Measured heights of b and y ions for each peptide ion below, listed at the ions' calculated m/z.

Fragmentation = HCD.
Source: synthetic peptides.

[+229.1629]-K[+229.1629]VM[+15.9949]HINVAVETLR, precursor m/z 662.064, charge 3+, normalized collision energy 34
1. 175.12 | 79.5 "y1"
2. 288.20 | 7.7 "y2"
3. 294.22 | 25.6 "b1(2+)"
4. 343.75 | 28.2 "b2(2+)"
5. 389.25 | 30.8 "y3"
6. 417.27 | 33.3 "b3(2+)"
7. 485.80 | 71.8 "b4(2+)"
8. 518.29 | 10.3 "y4"
9. 542.34 | 35.9 "b5(2+)"
10. 576.33 | 12.8 "y10(2+)"
11. 587.43 | 15.4 "b1"
12. 599.36 | 38.5 "b6(2+)"
13. 648.90 | 33.3 "b7(2+)"
14. 684.42 | 41.0 "b8(2+)"
15. 686.50 | 7.7 "b2"
16. 688.40 | 59.0 "y6"
17. 733.95 | 7.7 "b9(2+)"
18. 787.47 | 30.8 "y7"
19. 798.47 | 15.4 "b10(2+)"
20. 833.53 | 5.1 "b3"
21. 901.51 | 100.0 "y8"
22. 1014.59 | 30.8 "y9"
23. 1151.65 | 15.4 "y10"

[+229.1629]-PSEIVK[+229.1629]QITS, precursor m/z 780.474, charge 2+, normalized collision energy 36
1. 207.10 | 3.0 "y2"
2. 414.26 | 11.0 "b2"
3. 543.30 | 39.0 "b3"
4. 556.86 | 43.0 "b6(2+)"
5. 620.89 | 100.0 "b7(2+)"
6. 656.38 | 38.0 "b4"
7. 677.43 | 60.0 "b8(2+)"
8. 727.95 | 42.0 "b9(2+)"
9. 755.45 | 28.0 "b5"
10. 805.50 | 29.0 "y5"
11. 904.57 | 18.0 "y6"
12. 1017.65 | 10.0 "y7"
13. 1112.71 | 4.0 "b6"
14. 1146.69 | 4.0 "y8"
15. 1233.73 | 6.0 "y9"

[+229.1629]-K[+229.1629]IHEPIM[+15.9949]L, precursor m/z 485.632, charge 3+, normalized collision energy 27
1. 132.10 | 5.0 "y1"
2. 279.14 | 29.0 "y2"
3. 419.29 | 15.0 "b3(2+)"
4. 483.81 | 70.0 "b4(2+)"
5. 489.27 | 5.0 "y4"
6. 532.34 | 23.0 "b5(2+)"
7. 588.88 | 100.0 "b6(2+)"
8. 662.40 | 19.0 "b7(2+)"

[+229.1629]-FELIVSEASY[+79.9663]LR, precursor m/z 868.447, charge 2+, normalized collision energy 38
1. 175.12 | 64.0 "y1"
2. 288.20 | 8.0 "y2"
3. 377.24 | 42.0 "b1"
4. 506.28 | 100.0 "b2"
5. 531.23 | 6.0 "y3"
6. 618.26 | 10.0 "y4"
7. 619.37 | 92.0 "b3"
8. 689.30 | 44.0 "y5"
9. 732.45 | 79.0 "b4"
10. 818.34 | 6.0 "y6"
11. 831.52 | 45.0 "b5"
12. 905.38 | 49.0 "y7"
13. 918.55 | 17.0 "b6"
14. 1004.44 | 41.0 "y8"
15. 1047.59 | 18.0 "b7"
16. 1117.53 | 24.0 "y9"
17. 1205.66 | 6.0 "b9"
18. 1230.61 | 23.0 "y10"
19. 1359.66 | 11.0 "y11"
20. 1561.78 | 10.0 "b11"